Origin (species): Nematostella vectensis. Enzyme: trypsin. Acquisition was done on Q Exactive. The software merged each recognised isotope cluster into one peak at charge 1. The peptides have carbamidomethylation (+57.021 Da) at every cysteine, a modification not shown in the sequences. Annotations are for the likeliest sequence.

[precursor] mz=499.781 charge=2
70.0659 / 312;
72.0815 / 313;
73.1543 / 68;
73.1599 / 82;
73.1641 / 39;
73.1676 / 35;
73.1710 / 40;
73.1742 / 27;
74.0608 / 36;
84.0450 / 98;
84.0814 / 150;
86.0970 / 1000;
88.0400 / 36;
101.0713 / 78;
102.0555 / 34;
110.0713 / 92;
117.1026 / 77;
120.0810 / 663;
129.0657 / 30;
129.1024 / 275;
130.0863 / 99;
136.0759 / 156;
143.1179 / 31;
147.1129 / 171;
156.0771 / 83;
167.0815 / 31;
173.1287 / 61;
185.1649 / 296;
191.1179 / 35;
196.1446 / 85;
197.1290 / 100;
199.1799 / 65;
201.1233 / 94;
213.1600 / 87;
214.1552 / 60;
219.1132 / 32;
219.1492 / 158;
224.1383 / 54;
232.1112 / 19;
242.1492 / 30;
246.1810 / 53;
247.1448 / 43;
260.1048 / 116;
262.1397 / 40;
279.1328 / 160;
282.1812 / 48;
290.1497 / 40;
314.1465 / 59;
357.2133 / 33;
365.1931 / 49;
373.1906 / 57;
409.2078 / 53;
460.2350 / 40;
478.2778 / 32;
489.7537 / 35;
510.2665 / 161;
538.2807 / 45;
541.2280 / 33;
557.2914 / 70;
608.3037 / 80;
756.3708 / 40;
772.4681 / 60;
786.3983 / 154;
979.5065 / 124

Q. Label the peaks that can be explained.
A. [(147.1129, "y1"), (246.1810, "y2"), (538.2807, "y4"), (786.3983, "y6"), (213.1600, "b2"), (129.1024, "y1-H2O"), (130.0863, "y1-NH3"), (357.2133, "y3-H2O"), (185.1649, "a2"), (219.1492, "internal VF-CO"), (247.1448, "internal VF"), (541.2280, "internal FTYE"), (72.0815, "imm(V)"), (74.0608, "imm(T)"), (84.0450, "imm(E-H2O)"), (84.0814, "imm(K-NH3)"), (86.0970, "imm(L/I)"), (102.0555, "imm(E)"), (120.0810, "imm(F)"), (136.0759, "imm(Y)")]

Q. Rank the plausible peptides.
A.
* IVFTYEVK: probable

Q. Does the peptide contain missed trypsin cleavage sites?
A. It has none.